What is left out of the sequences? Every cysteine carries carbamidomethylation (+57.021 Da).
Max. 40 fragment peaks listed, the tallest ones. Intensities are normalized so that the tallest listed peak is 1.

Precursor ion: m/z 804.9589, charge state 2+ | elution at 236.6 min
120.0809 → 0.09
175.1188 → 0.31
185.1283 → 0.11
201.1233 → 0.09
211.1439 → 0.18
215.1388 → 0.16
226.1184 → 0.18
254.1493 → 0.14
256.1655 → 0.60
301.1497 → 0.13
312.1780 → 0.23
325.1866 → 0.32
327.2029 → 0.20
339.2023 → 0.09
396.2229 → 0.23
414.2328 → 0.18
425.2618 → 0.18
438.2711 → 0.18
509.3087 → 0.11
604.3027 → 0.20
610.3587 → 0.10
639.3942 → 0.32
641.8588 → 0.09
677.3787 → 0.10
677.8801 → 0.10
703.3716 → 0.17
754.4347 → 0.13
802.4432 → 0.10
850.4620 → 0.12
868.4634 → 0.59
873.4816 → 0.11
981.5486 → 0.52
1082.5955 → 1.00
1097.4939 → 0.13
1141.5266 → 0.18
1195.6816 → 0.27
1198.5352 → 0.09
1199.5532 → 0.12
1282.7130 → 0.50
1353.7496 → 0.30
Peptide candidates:
#1 AAIASLTLNDTLLHR	0.99
Molecular formula: C70H121N21O22
Precursor error: +2.3 ppm
Matched intensity: 71%
Backbone bonds with an ion: 10 of 14
Protein's organism: Homo sapiens
Neutral mass: 1607.903 Da
Labelled peaks:
y1+ 175.1188
internal AI 185.1283
internal SL 201.1233
internal LT 215.1388
b3+ 256.1655
y2+ 312.1780
b4+ 327.2029
b5-H2O+ 396.2229
b5+ 414.2328
y3+ 425.2618
b6-H2O+ 509.3087
b7-H2O+ 610.3587
y5+ 639.3942
y11++ 641.8588
y12++ 677.3787
y12++ M+1 677.8801
y7+ 868.4634
y8+ 981.5486
y9+ 1082.5955
y10+ 1195.6816
y11+ 1282.7130
y12+ 1353.7496

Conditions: In terms of species, the sample is from Homo sapiens. Experimental condition: material: peripheral blood mononuclear cell nuclear extract; treatment: none (nuclear proteome); extract: nuclear extract, FASP digest; method: label-free, SAX fractionation; fraction: SAX pH 11. Fragmentation was done with HCD.